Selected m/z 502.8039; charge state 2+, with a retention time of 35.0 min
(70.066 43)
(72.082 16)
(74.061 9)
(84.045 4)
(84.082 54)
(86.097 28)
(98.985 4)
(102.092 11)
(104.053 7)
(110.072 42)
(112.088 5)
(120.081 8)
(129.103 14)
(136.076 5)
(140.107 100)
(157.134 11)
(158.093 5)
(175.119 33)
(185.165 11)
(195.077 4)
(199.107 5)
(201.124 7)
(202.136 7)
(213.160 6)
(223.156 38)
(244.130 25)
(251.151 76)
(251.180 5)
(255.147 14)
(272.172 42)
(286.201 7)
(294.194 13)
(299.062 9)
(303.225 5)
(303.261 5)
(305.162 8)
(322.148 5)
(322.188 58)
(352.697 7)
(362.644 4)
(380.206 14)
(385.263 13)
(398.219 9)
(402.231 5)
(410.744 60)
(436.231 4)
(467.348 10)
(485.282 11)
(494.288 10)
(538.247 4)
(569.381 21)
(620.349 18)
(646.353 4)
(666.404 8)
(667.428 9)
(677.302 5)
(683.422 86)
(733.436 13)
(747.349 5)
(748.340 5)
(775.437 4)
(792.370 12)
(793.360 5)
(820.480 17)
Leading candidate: K[Propionyl]HNK[Propionyl]IPR (confidence 0.85); alternatively [Propionyl]-KHNK[Propionyl]IPR (confidence 0.05)
Localization is not certain.
Modified residues: propionylation on K1 and propionylation on K4; Calculated monoisotopic mass: 1003.5927 Da; Matched intensity: 48%; Protein match: Small ribosomal subunit protein mS39 (PTCD3, Q96EY7); Protein positions: 601-607; Taxon: Homo sapiens; Precursor neutral mass: 1003.593 Da; Order taken from the database: none
Peak annotations under the best match: 70.07 immonium P, 86.10 immonium L/I, 110.07 immonium H, 112.09 immonium R-NH3, 157.13 a1, 158.09 y1-NH3, 175.12 y1, 255.15 y2-NH3, 272.17 y2, 294.19 a2, 305.16 b2-NH3, 322.19 b2, 402.23 y6-NH3++, 410.74 y6++, 436.23 b3, 494.29 precursor-NH3++, 569.38 y4, 620.35 b4, 683.42 y5, 733.44 b5, 820.48 y6

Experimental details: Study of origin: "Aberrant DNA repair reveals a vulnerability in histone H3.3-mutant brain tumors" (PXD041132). Material from Homo sapiens was analysed. Protease: trypsin. These are HCD spectra acquired on Q Exactive HF.